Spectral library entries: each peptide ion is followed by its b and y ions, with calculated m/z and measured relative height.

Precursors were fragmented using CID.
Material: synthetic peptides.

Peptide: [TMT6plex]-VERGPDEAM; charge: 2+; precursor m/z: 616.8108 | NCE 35
221.095 ... 100 y2, 329.239 ... 400 b1, 336.206 ... 300 b4^2, 384.732 ... 200 b5^2, 442.245 ... 10000 b6^2, 452.695 ... 200 y8^2, 458.281 ... 900 b2, 506.767 ... 4700 b7^2
542.285 ... 2100 b8^2, 562.218 ... 200 y5, 671.404 ... 200 b4, 775.340 ... 500 y7, 883.484 ... 100 b6, 904.383 ... 400 y8

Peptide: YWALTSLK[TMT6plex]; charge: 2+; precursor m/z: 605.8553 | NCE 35
350.150 ... 2900 b2, 376.276 ... 10000 y1, 421.187 ... 3999 b3, 431.284 ... 400 y6^2, 489.360 ... 4600 y2, 524.324 ... 400 y7^2, 534.271 ... 2600 b4, 576.392 ... 6602 y3
635.319 ... 1500 b5, 677.440 ... 8301 y4, 722.351 ... 1600 b6, 790.524 ... 3201 y5, 835.435 ... 2200 b7, 861.561 ... 4700 y6

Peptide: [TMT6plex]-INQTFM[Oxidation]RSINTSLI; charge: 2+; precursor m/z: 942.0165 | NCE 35
343.254 ... 1100 b1, 457.297 ... 500 b2, 568.808 ... 400 b7^2, 585.356 ... 1100 b3, 599.318 ... 200 y10^2, 612.324 ... 500 b8^2, 660.393 ... 400 y6, 668.866 ... 800 b9^2
686.403 ... 1100 b4, 713.872 ... 200 y12^2, 725.887 ... 2100 b10^2, 747.425 ... 100 y7, 770.893 ... 500 y13^2, 776.411 ... 2500 b11^2, 819.927 ... 7002 b12^2, 833.472 ... 1100 b5
876.469 ... 10000 b13^2, 903.526 ... 1100 y8, 980.507 ... 400 b6, 1050.561 ... 300 y9, 1136.608 ... 300 b7, 1197.630 ... 300 y10, 1223.640 ... 200 b8, 1298.677 ... 300 y11
1336.724 ... 600 b9, 1426.736 ... 200 y12, 1450.767 ... 100 b10, 1540.779 ... 1000 y13

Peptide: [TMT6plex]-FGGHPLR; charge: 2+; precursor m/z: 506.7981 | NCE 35
175.119 ... 4099 y1, 288.203 ... 200 y2, 314.674 ... 2300 b4^2, 318.682 ... 100 y6^2, 363.200 ... 1400 b5^2, 377.239 ... 2000 b1, 385.256 ... 1899 y3, 419.742 ... 4299 b6^2
434.260 ... 800 b2, 491.282 ... 3701 b3, 522.315 ... 500 y4, 579.336 ... 600 y5, 628.340 ... 10000 b4, 636.358 ... 4199 y6, 725.393 ... 1000 b5, 838.477 ... 7402 b6

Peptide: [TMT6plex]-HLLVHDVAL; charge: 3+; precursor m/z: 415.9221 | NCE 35
132.102 ... 800 y1, 203.139 ... 1100 y2, 297.202 ... 100 b3^2, 367.229 ... 300 b1, 440.269 ... 100 y8^2, 472.779 ... 1899 b6^2, 480.313 ... 200 b2, 522.314 ... 5400 b7^2
557.832 ... 10000 b8^2, 653.362 ... 200 y6, 692.466 ... 200 b4

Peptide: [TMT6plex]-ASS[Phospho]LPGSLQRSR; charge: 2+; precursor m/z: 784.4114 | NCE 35
262.151 ... 600 y2, 301.207 ... 1500 b1, 373.717 ... 500 y6^2, 388.239 ... 1100 b2, 402.228 ... 400 y7^2, 418.252 ... 400 y3, 450.754 ... 600 y8^2, 507.296 ... 500 y9^2
546.311 ... 1200 y4, 555.238 ... 800 b3, 590.795 ... 500 y10^2, 634.311 ... 700 y11^2, 653.840 ... 1200 b10^2, 659.395 ... 2600 y5, 668.322 ... 3601 b4, 697.356 ... 2000 b11^2
746.427 ... 3601 y6, 765.375 ... 4199 b5, 803.448 ... 1100 y7, 822.396 ... 700 b6, 900.501 ... 10000 y8, 909.428 ... 500 b7, 1013.585 ... 3799 y9, 1022.512 ... 900 b8
1150.571 ... 500 b9, 1180.583 ... 500 y10, 1267.615 ... 800 y11, 1306.672 ... 800 b10, 1393.704 ... 1700 b11

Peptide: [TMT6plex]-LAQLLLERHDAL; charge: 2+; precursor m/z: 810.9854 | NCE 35
343.254 ... 500 b1, 414.291 ... 500 b2, 455.225 ... 200 y4, 542.350 ... 800 b3, 583.877 ... 900 b8^2, 611.326 ... 900 y5, 639.862 ... 300 y11^2, 652.406 ... 600 b9^2
655.434 ... 700 b4, 709.919 ... 10000 b10^2, 740.369 ... 400 y6, 745.438 ... 3000 b11^2, 768.518 ... 1000 b5, 853.453 ... 700 y7, 881.602 ... 700 b6, 966.537 ... 600 y8
1010.645 ... 1000 b7, 1079.621 ... 500 y9, 1166.746 ... 400 b8, 1207.679 ... 400 y10, 1278.716 ... 1000 y11

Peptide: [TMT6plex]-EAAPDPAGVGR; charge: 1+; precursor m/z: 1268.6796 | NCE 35
501.287 ... 200 b3, 556.320 ... 10000 y6, 713.367 ... 900 b5, 881.457 ... 100 b7, 910.474 ... 1000 y10, 938.478 ... 100 b8, 1037.547 ... 200 b9, 1094.568 ... 300 b10

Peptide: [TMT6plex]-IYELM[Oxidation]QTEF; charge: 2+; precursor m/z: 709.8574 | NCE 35
295.129 ... 2500 y2, 343.254 ... 2500 b1, 396.177 ... 2500 y3, 506.318 ... 3750 b2, 524.235 ... 2500 y4, 635.360 ... 5000 b3, 671.271 ... 5000 y5, 748.444 ... 6248 b4
784.355 ... 2500 y6, 895.480 ... 8748 b5, 913.397 ... 1250 y7, 1023.538 ... 10000 b6, 1076.460 ... 1250 y8, 1124.586 ... 10000 b7

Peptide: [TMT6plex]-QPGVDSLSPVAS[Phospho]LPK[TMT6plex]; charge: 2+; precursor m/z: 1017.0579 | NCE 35
358.229 ... 2200 b1, 376.276 ... 2100 y1, 455.282 ... 300 b2, 473.328 ... 4199 y2, 512.303 ... 200 b3, 586.413 ... 1200 y3, 610.846 ... 200 y9^2, 611.371 ... 700 b4
654.362 ... 200 y10^2, 711.876 ... 300 y11^2, 726.398 ... 5200 b5, 753.411 ... 500 y4, 761.410 ... 200 y12^2, 789.921 ... 3101 y13^2, 813.430 ... 800 b6, 824.448 ... 500 y5
838.447 ... 400 y14^2, 923.516 ... 10000 y6, 926.514 ... 2200 b7, 1020.569 ... 200 y7, 1107.601 ... 500 y8, 1110.599 ... 200 b9, 1209.668 ... 2800 b10, 1220.685 ... 1400 y9
1280.705 ... 900 b11, 1307.717 ... 1400 y10, 1422.744 ... 100 y11, 1447.703 ... 200 b12, 1521.813 ... 100 y12, 1560.787 ... 500 b13, 1578.834 ... 2200 y13, 1657.840 ... 400 b14
1675.887 ... 600 y14